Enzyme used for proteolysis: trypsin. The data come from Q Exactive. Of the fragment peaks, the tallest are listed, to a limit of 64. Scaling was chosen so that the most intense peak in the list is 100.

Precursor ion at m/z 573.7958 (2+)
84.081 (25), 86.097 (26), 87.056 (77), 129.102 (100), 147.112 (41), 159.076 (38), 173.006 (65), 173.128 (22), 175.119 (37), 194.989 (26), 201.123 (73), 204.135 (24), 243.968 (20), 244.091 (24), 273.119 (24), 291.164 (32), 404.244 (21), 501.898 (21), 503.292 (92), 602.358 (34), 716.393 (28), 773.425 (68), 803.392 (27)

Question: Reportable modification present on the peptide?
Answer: No.

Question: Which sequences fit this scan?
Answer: TGNTGNVTQVR
Est. probability: 0.99

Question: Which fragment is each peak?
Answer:
y1	175.119
y4	503.292
y5	602.358
y7	773.425
b2	159.076
b3	273.119
imm N	87.056

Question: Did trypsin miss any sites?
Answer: None.

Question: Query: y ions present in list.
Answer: y1, y4, y5 and y7.